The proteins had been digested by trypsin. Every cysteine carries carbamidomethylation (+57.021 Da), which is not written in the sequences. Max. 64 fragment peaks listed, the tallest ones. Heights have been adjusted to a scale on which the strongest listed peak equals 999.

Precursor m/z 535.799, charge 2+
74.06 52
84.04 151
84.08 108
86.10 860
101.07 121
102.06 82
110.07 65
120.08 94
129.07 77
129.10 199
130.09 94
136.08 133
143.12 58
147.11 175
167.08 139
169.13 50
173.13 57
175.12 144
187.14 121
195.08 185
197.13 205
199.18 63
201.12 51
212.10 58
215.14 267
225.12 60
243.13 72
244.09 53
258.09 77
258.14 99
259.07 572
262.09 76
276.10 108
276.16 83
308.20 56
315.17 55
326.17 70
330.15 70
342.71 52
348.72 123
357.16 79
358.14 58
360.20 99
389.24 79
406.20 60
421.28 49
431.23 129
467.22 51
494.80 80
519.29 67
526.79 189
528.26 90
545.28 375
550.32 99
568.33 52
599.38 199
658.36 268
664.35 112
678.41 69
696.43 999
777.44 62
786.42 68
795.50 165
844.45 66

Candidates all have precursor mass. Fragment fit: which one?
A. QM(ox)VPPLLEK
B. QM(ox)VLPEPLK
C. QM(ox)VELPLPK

A; QM(ox)VPPLLEK. The counts of b and y ions that match are 8 for A, 5 for B and 5 for C.

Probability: 0.99
Peak labels: y6+ 696.43 | immonium L/I 86.10 | b2-NH3+ 259.07 | internal LE-CO 215.14 | internal VP 197.13 | y1-H2O+ 129.10 | y5+ 599.38 | prec-H2O++ 526.79 | y1+ 147.11 | y7+ 795.50 | immonium E-H2O 84.04 | y6++ 348.72 | a1+ 101.07 | b6-H2O+ 664.35 | b2+ 276.10 | immonium K-NH3 84.08 | internal PPLLE 550.32 | y2-H2O+ 258.14 | y1-NH3+ 130.09 | y2+ 276.16 | immonium E 102.06 | b3-H2O+ 357.16 | y3+ 389.24 | b2-H2O+ 258.09 | internal LE 243.13 | y6-H2O+ 678.41 | b7-H2O+ 777.44 | internal LE-H2O 225.12 | b2-CH4SO+ 212.10 | b3-NH3+ 358.14 | internal PPL 308.20 | internal VP-CO 169.13 | internal PPLL 421.28